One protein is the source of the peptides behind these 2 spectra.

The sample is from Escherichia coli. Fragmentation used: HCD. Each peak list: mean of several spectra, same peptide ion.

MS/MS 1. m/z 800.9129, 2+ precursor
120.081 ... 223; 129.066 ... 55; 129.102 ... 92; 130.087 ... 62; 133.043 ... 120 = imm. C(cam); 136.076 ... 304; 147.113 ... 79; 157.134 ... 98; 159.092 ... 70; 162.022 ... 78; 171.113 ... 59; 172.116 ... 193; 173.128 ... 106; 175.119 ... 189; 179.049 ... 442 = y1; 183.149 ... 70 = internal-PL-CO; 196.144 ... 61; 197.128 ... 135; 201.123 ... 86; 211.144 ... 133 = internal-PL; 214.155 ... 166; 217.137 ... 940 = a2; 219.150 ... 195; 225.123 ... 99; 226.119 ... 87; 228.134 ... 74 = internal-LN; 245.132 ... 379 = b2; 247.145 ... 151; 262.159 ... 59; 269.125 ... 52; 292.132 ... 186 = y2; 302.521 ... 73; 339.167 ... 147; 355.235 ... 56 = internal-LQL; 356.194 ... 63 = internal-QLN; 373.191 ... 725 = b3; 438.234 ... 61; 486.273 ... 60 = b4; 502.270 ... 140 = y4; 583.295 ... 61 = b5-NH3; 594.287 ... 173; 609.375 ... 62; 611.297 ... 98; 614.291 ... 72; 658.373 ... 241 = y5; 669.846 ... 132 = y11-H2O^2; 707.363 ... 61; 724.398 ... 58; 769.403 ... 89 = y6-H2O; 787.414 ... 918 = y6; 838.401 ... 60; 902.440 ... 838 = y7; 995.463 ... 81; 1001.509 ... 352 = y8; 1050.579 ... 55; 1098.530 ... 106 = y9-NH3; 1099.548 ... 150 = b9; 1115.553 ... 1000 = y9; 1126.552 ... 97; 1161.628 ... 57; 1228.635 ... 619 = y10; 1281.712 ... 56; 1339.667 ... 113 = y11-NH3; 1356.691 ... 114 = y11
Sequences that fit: {"MLQLNVDERPLIC[Carbamidomethyl]": "near certain"}

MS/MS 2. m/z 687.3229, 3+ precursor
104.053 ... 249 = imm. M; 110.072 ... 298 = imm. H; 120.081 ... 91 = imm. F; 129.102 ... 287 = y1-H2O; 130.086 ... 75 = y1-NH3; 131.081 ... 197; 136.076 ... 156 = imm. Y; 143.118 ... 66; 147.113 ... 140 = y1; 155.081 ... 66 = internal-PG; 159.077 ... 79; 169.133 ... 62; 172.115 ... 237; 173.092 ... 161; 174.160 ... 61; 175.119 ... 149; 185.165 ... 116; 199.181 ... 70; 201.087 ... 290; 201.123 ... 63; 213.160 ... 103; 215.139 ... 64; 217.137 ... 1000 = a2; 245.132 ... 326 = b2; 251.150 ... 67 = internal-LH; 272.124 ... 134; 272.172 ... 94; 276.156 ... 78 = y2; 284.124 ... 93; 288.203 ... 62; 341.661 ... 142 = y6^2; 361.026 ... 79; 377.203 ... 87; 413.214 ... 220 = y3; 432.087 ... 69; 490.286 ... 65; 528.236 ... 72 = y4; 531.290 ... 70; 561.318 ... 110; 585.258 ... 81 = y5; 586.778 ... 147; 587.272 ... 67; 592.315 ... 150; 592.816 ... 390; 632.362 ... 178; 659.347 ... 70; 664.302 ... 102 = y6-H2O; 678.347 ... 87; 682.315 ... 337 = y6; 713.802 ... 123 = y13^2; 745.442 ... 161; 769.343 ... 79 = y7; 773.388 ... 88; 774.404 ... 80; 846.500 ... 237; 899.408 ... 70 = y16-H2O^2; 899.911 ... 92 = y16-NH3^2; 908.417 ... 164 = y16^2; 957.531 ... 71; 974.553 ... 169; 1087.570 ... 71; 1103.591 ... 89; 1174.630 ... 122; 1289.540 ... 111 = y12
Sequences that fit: {"MIIYLHGFDSNSPGN[Deamidated]HEK": "near certain"}

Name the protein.
UPF0227 protein YcfP (ycfP, P0A8E1).

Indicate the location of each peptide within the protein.
MIIYLHGFDSNSPGNHEK (1-18), MLQLNVDERPLIC (53-65).

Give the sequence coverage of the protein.
31 of 180 residues; coverage 17%.